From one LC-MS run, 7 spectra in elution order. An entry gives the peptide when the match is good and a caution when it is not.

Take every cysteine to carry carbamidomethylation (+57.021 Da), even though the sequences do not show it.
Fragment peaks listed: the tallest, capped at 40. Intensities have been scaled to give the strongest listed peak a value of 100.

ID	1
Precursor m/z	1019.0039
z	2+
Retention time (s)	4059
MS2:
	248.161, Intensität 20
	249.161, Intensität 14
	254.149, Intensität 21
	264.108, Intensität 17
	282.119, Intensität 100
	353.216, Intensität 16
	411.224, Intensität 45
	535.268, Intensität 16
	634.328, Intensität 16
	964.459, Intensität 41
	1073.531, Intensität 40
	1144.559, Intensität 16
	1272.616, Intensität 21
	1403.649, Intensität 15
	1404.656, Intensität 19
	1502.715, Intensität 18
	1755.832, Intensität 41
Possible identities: {"SGHPGVVMGAAPMAYSLYTK": "90%"}
Chemical formula: C91H141N23O26S2
Calculated monoisotopic mass: 2035.9860 Da
Residues the ladder does not order: S1-H3, P4-V6, G9-A10, P12-L17, T19-K20
Assignments:
- b3, 282.119
- y3, 411.224
- b11, 964.459
- y9, 1073.531
- int(PGV), 254.149
- y12, 1272.616
- y2, 248.161
- y13 13C, 1404.656
- y14, 1502.715
- b3-H2O, 264.108
- int(PGVV), 353.216
- b7, 634.328
- y10, 1144.559
- b6, 535.268
- y13, 1403.649

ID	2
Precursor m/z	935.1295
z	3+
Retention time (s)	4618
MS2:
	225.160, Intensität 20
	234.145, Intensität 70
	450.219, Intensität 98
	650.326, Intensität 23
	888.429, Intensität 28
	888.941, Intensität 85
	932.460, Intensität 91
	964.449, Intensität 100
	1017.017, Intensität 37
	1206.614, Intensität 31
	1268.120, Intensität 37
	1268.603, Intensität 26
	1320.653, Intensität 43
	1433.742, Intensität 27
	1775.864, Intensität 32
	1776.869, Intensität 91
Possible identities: {"VAVSDNGQGISPNMIDKLGQETVSESK": "90%"}
Chemical formula: C116H195N33O45S
Calculated monoisotopic mass: 2802.3706 Da
Residues the ladder does not order: V1-Q8, G9-S11, P12-M14, D16-L18, G19-E21, T22-V23, S24-E25, S26-K27
Assignments:
- y9, 964.449
- y4, 450.219
- y2, 234.145
- y12, 1320.653
- y19^2+, 1017.017
- y16, 1775.864
- y16^2+, 888.429
- y13, 1433.742
- y6, 650.326

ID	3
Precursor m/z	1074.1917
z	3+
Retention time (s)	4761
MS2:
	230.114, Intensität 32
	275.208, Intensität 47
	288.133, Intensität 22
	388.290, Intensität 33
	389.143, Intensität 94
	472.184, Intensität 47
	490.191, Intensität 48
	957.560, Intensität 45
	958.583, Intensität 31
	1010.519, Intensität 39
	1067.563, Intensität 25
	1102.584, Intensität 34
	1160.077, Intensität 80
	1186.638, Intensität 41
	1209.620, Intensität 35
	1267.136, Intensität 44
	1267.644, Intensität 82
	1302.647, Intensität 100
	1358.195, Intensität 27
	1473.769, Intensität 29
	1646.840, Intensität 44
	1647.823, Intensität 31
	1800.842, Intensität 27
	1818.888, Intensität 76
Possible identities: {"SDWTQADVDALTVGDSSTGKGGDNLNEVLKK": "90%"}
Chemical formula: C135H218N38O53
Calculated monoisotopic mass: 3219.5531 Da
Residues the ladder does not order: S1-W3, Q5-V13, G14-D15, S16-K20, G21-D23, N24-V28
Assignments:
- b3, 389.143
- y18, 1818.888
- b4, 490.191
- b4-H2O, 472.184
- y2, 275.208
- y8, 957.560
- y16, 1646.840
- y11, 1186.638
- y3, 388.290
- int(TQ), 230.114
- int(WT), 288.133

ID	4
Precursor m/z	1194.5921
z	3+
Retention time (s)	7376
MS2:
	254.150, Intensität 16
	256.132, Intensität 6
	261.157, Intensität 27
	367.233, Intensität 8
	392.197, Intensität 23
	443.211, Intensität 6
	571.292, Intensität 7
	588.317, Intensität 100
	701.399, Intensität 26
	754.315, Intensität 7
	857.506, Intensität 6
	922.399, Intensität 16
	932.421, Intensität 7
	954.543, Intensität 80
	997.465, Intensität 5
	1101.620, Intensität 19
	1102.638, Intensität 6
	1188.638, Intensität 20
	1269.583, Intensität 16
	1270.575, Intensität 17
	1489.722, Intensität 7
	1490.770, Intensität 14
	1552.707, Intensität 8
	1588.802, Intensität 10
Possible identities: {"IFSPAPAHFGEDPNANTNIVDWSFPGVLPVMNK": "90%"}
Chemical formula: C165H241N41O47S
Calculated monoisotopic mass: 3580.7449 Da
Residues the ladder does not order: I1-F2, S3-D12, P13-I19, D21-W22, G26-V27, P29-V30, M31-K33
Assignments:
- y5, 588.317
- y9, 954.543
- b2, 261.157
- y6, 701.399
- y3, 392.197
- y11, 1188.638
- y10, 1101.620
- b12 13C, 1270.575
- int(PGV), 254.150
- b12, 1269.583
- y14, 1588.802
- int(PGVL), 367.233
- y5-NH3, 571.292
- b18-NH3^2+, 932.421
- y13, 1489.722
- y8, 857.506
- b19^2+, 997.465

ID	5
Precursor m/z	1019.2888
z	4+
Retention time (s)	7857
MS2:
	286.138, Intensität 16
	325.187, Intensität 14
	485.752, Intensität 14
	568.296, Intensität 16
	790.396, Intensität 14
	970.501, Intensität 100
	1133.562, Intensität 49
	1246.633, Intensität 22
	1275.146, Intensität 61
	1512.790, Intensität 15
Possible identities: {"DVAPIEEVKAAIAAFPGAVLEDDIKHQIYPQAANAVGSR": "60%"}
Assignments:
- y10, 970.501
- y24^2+, 1275.146
- y11, 1133.562
- y12, 1246.633
- b3, 286.138
- int(PIEEV), 568.296
- y10^2+, 485.752

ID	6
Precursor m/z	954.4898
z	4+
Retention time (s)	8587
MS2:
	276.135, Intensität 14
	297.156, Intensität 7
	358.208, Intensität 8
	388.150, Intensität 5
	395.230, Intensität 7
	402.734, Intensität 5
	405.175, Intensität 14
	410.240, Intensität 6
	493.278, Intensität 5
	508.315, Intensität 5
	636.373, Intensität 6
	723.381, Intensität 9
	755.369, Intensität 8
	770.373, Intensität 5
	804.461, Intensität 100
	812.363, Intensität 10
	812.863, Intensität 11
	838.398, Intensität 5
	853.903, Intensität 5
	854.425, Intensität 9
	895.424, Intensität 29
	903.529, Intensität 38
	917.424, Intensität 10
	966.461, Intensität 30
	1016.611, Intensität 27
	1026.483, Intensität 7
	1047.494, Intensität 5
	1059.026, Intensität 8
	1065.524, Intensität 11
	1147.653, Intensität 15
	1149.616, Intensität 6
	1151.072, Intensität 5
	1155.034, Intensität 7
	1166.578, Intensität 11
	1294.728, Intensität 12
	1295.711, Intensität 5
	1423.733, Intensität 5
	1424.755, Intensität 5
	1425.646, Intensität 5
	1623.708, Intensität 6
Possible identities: {"VLPTPMMNIINGGSHSDAPIAFQEFM[+15.9949]IVPAGAPTFK": "55%"}
Assignments:
- b21^2+, 1059.026
- y3, 395.230
- y13, 1423.733
- b5, 508.315

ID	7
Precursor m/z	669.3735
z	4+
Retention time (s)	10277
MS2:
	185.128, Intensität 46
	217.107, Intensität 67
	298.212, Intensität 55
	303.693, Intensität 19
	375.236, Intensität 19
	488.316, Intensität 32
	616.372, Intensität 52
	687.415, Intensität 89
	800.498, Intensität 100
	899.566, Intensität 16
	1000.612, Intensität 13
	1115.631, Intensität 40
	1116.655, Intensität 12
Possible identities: {"AIIVADPGMLQFGFVDTVLAQLSLR": "90%"}
Chemical formula: C123H200N30O34S
Calculated monoisotopic mass: 2673.4564 Da
Residues the ladder does not order: A1-I2, V4-V15, S23-R25
Assignments:
- y7, 800.498
- y6, 687.415
- b3, 298.212
- y5, 616.372
- b2, 185.128
- y10, 1115.631
- y4, 488.316
- y3, 375.236
- y8, 899.566
- y9, 1000.612

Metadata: Source species: Streptococcus mutans serotype C. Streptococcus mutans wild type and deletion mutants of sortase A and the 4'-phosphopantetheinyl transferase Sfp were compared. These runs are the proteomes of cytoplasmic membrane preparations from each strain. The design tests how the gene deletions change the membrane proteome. Conditions of this sample: material: cytoplasmic membrane; medium: Terleckyj defined medium; genotype: srtA deletion. Protease: trypsin. The instrument in this experiment was Q Exactive HF.